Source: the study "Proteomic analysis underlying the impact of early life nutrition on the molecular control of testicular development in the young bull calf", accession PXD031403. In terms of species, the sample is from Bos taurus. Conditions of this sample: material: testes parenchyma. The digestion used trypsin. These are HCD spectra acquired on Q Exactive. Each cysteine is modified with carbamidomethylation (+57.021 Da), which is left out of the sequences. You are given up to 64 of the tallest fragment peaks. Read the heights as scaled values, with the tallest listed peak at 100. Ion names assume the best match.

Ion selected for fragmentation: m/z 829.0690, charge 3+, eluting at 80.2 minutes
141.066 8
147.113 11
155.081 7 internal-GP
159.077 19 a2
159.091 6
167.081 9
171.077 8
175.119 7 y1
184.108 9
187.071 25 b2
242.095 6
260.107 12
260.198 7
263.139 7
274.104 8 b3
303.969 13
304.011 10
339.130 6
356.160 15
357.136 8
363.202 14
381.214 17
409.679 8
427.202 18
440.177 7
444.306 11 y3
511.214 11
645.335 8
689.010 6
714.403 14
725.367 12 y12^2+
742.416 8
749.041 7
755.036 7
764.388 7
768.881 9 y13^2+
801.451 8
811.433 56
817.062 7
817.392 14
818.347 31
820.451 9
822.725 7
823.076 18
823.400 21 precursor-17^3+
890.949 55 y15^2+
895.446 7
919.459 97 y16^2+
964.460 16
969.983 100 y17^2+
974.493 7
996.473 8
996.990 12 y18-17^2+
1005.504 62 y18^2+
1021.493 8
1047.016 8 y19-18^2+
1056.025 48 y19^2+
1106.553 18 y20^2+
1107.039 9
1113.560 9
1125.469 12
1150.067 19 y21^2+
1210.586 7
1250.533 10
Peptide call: GESTTATGPFSFSSEPTLEDIRR (very strong)
Modified residues: none; Monoisotopic mass: 2484.1769 Da; Error: +3.3 ppm; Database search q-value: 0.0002; Protein: dCTP pyrophosphatase 1 (DCTPP1, Q32KY6); Location: 13-35; Organism: Bos taurus; Neutral mass: 2484.185 Da